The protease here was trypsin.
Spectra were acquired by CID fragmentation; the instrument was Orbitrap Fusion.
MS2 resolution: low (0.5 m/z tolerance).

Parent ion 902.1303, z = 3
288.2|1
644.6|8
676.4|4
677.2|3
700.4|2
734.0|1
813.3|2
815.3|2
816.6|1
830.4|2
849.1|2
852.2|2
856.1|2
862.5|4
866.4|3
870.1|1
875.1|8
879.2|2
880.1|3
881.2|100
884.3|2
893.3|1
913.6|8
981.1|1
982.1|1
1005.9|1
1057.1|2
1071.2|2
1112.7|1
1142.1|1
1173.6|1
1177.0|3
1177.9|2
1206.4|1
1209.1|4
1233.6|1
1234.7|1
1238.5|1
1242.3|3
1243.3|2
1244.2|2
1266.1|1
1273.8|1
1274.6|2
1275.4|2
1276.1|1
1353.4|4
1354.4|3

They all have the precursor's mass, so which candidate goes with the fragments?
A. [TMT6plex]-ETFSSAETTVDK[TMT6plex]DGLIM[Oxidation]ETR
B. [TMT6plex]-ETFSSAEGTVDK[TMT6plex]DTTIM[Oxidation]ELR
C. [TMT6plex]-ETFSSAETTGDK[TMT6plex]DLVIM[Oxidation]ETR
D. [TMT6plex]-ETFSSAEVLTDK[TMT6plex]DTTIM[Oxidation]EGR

B, namely [TMT6plex]-ETFSSAEGTVDK[TMT6plex]DTTIM[Oxidation]ELR. Matched ions (b and y): 6 for A, 17 for B, 6 for C and 8 for D.

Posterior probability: 99%
Labelled peaks:
- b6, 852.2
- b12^2+, 856.1
- y13^2+, 862.5
- y7, 879.2
- b13^2+, 913.6
- b18^2+, 1209.1
- b11, 1353.4
- b11 13C, 1354.4